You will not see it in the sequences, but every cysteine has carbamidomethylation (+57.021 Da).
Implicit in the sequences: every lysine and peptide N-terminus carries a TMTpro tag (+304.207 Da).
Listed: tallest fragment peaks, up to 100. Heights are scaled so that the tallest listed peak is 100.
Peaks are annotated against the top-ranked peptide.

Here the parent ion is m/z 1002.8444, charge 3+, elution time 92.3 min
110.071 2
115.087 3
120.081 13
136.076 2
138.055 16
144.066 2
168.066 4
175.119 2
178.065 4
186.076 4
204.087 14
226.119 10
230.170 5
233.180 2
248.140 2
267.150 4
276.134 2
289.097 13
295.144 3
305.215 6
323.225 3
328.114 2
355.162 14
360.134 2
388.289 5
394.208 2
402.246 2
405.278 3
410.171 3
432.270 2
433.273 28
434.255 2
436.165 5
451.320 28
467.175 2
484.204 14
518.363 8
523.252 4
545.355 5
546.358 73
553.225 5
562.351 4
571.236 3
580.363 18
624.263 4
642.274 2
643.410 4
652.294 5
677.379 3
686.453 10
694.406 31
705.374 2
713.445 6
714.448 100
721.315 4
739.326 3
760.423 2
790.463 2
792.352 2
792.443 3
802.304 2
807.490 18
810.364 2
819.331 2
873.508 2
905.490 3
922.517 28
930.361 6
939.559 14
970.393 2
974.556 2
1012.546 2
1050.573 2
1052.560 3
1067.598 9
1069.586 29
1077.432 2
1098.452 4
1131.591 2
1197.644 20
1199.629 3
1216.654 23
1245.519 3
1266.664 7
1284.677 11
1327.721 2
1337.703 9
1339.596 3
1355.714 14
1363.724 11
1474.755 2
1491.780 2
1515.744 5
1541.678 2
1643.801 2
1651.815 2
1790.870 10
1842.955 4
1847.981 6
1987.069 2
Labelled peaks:
m/z 714.448: b4
m/z 546.358: b2
m/z 694.406: y3
m/z 1069.586: y6
m/z 433.273: b1
m/z 922.517: y5
m/z 451.320: y1
m/z 1216.654: y7
m/z 1197.644: b8
m/z 807.490: y4
m/z 580.363: y2
m/z 1355.714: b10
m/z 939.559: b6
m/z 355.162: internal-PQE
m/z 484.204: internal-PQEE
m/z 289.097: internal-CQ
m/z 120.081: imm F
m/z 1284.677: b9
m/z 1363.724: y8
m/z 1790.870: b13
m/z 226.119: internal-PQ
m/z 686.453: a4
m/z 1337.703: b10-H2O
m/z 518.363: a2
m/z 1266.664: b9-H2O
m/z 305.215: tag ion
m/z 1515.744: b11
m/z 436.165: internal-CQF
m/z 652.294: internal-PAPQEE
m/z 643.410: b3
m/z 267.150: internal-FF-CO
m/z 523.252: internal-FFDL
m/z 562.351: y2-H2O
m/z 1199.629: y7-NH3
m/z 571.236: internal-PQEES
m/z 677.379: y3-NH3
m/z 295.144: internal-FF
m/z 410.171: internal-FFD
m/z 905.490: y5-NH3
m/z 1052.560: y6-NH3
m/z 405.278: a1
m/z 1474.755: y9-NH3
m/z 1651.815: y10
m/z 790.463: y4-NH3
m/z 1327.721: a10
m/z 642.274: internal-PQEESA
m/z 360.134: internal-ACQ
m/z 276.134: internal-QF
m/z 1491.780: y9
m/z 1643.801: b12
m/z 248.140: internal-QF-CO
m/z 394.208: internal-PAPQ
Peptide call: QIPAPQEESACQFFFDLNEK (prob. 0.99)
Molecular formula: C123[13C]14H206N28[15N]4O41S | Mass error: +0.8 ppm | Bonds covered: 17 of 19 | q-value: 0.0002 | Species: Rattus norvegicus | Precursor neutral mass: 3005.511 Da

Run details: This one is from Rattus norvegicus. Experimental condition: material: hippocampus; time: young adult (8 weeks old at start); tmt mix: ethanol gavage and water gavage rats; fraction: 23. Proteins were digested with trypsin. The mass spectrometer used for acquisition was Q Exactive HF.